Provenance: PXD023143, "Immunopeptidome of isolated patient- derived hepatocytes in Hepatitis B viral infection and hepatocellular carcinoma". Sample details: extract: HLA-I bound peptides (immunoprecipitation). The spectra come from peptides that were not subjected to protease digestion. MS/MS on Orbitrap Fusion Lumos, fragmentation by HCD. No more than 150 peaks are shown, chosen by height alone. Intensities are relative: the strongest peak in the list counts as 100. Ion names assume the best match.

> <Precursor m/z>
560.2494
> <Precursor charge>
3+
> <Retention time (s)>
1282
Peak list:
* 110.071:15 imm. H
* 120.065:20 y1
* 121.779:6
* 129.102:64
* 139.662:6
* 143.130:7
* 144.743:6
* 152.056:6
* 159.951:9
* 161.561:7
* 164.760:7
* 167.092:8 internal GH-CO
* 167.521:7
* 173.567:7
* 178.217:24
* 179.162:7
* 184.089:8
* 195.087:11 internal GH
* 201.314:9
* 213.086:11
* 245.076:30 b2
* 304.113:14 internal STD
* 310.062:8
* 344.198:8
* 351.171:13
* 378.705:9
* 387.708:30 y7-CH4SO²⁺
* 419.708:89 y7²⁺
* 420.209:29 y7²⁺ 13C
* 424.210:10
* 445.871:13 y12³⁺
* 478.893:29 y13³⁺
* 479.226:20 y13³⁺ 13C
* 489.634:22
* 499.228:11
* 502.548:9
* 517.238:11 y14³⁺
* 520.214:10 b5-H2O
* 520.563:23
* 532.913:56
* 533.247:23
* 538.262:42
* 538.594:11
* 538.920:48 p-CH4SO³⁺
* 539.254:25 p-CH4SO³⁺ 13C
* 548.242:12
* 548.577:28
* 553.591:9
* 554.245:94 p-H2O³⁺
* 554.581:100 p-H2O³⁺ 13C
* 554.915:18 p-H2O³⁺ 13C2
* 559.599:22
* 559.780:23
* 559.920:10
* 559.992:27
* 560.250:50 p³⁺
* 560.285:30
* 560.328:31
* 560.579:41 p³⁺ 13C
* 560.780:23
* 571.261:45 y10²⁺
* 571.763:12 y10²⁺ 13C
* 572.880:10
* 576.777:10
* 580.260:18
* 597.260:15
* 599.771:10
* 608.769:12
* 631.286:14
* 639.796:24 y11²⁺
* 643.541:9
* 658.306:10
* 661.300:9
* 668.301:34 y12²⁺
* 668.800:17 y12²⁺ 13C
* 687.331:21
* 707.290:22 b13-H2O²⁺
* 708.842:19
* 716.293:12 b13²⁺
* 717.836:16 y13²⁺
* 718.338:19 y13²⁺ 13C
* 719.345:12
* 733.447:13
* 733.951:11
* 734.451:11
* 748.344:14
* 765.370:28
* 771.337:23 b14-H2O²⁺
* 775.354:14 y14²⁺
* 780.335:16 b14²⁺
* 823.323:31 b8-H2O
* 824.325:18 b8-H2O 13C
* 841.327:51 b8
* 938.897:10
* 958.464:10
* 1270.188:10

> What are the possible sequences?
EDVGHSTDAREM[+15.9949]SKT (99%)